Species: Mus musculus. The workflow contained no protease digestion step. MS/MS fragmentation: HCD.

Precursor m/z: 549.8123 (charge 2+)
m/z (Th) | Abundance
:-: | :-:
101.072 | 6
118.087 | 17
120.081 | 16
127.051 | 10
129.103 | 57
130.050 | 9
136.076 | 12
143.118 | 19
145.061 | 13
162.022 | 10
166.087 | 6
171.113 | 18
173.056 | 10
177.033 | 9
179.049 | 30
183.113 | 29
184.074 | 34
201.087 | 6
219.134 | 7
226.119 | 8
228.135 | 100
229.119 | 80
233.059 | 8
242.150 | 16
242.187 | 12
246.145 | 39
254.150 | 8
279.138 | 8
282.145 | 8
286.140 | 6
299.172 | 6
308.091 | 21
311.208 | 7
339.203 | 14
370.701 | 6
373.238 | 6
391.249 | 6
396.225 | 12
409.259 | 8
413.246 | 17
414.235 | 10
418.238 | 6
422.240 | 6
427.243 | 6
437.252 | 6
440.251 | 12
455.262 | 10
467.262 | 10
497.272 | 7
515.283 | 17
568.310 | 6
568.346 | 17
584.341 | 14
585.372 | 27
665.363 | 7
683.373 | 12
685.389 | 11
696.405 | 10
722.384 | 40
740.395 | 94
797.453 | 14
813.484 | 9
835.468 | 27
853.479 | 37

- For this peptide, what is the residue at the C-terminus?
  V, valine.

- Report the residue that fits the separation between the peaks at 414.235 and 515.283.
  The gap equals 101.048 and corresponds to threonine (T), which has a residue mass of 101.048.

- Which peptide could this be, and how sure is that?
  GDLKTPAGLQV 99%

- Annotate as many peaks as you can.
  101.072  Imm-Q
118.087  y1
143.118  internal GL-CO
145.061  a2
171.113  internal GL
173.056  b2
226.119  internal PAG
228.135  y2-H2O
229.119  y2-NH3
242.150  internal LQ
242.187  internal LK
246.145  y2
286.140  b3
299.172  internal GLQ
339.203  internal PAGL
370.701  b8++
396.225  b4-H2O
414.235  b4
418.238  b9-H2O++
427.243  b9++
467.262  internal PAGLQ
497.272  b5-H2O
515.283  b5
584.341  y6
665.363  b7-H2O
683.373  b7
685.389  y7
722.384  b8-H2O
740.395  b8
813.484  y8
835.468  b9-H2O
853.479  b9

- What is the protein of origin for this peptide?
  Elongation factor 1-beta (Eef1b, O70251), residues 4 to 14 (not unique: other genes encoding it, 1).

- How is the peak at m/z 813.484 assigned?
  The ion y8 accounts for m/z 813.484: the last 8 residues (KTPAGLQV), charge 1+.

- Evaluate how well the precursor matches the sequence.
  Theory gives m/z 549.8113; the error is then +1.8 ppm.